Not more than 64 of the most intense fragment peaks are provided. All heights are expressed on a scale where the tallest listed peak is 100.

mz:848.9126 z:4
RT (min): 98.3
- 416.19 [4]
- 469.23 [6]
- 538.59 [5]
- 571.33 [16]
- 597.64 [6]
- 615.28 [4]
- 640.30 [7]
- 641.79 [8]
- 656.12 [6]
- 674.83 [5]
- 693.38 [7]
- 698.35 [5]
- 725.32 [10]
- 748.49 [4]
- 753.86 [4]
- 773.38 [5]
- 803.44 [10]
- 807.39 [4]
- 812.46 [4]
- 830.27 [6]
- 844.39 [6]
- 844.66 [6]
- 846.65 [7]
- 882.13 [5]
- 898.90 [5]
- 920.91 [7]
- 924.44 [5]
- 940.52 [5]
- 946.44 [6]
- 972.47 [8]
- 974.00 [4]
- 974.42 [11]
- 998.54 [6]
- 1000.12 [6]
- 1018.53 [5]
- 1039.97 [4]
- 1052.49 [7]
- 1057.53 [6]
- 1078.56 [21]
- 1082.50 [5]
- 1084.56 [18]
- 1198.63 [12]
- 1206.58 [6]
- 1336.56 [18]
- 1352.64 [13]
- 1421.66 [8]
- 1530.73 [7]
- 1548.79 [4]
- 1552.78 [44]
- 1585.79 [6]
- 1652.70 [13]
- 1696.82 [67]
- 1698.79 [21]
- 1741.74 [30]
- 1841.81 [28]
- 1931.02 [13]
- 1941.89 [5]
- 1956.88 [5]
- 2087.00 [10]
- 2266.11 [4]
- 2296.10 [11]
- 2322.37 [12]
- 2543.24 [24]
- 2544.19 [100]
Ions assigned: 469.23 (internal PEEL); 725.32 (b13++); 773.38 (y21+++); 812.46 (y7); 844.39 (parent-H2O++++); 844.66 (parent-NH3++++); 920.91 (b16++); 940.52 (y8); 972.47 (y17++); 1057.53 (y19++); 1084.56 (y10); 1336.56 (b12); 1530.73 (y27++); 1552.78 (y14); 1741.74 (b15)
Peptide matches:
1. KM(ox)GEDM(ox)HTIGFGIYEVPEELSGQTNIHLSK - fairly confident, 90%
Mods: oxidation on M2 and oxidation on M6
Elemental formula: C147H230N38O50S2
Calculated monoisotopic mass: 3391.6064 Da
Precursor error: +4.4 ppm
Intensity explained: 24%
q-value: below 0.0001
Source protein: Calpain-2 catalytic subunit (CAPN2, P17655)
Organism: Homo sapiens
Precursor neutral mass: 3391.621 Da
Order not fixed by the main ion series: K1-G3, E4-I9, G10-F11, Y14-E15, P17-L20, S21-G22, T24-K30

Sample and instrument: Sample origin: Homo sapiens. The peptides come from proteins digested with trypsin. Instrument | timsTOF Pro 2.